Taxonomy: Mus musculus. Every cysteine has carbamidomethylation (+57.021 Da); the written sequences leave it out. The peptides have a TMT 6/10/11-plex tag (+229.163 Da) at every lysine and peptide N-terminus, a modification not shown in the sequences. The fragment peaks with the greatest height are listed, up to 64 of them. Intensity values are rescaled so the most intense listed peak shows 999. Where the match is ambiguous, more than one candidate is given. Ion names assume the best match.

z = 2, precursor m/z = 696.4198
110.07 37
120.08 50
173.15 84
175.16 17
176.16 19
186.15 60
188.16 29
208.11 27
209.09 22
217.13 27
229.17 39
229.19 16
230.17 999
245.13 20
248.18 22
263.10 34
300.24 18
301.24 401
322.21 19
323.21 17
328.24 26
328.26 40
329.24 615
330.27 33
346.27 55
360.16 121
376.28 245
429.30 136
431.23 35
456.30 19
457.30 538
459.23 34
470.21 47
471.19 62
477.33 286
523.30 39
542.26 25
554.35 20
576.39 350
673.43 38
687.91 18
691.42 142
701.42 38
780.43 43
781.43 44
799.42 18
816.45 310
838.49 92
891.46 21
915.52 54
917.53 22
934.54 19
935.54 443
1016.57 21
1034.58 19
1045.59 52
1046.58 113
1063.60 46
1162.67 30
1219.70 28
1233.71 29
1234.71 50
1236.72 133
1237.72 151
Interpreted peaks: 230.17 is tag ion, 329.24 is b1, 457.30 is b2, 935.54 is y6, 301.24 is a1, 576.39 is y3, 816.45 is b5, 477.33 is y2, 376.28 is y1, 691.42 is y4, 429.30 is a2, 360.16 is int(PFN[Deamidated]), 1046.58 is y7-17, 838.49 is y5, 915.52 is b6, 1045.59 is y7-18, 120.08 is immonium F, 1063.60 is y7, 523.30 is y7-18(2+), 701.42 is b4, 673.43 is a4, 459.23 is int(PFN[Deamidated]V), 263.10 is int(FN[Deamidated]), 217.13 is int(PF-28), 917.53 is y6-18, 1016.57 is b7, 554.35 is b3, 245.13 is int(PF), 799.42 is b5-17, 687.91 is prec-17(2+)
Suggested sequence: VQPFN[Deamidated]VTK, probability 99%
Modifications: deamidation on N5
Calculated monoisotopic mass: 1390.8226 Da
Cleavages seen: 7 of 7
From protein: Lysosome-associated membrane glycoprotein 2 (Lamp2, P17047)
Residues: 357-364
Protein's organism: Mus musculus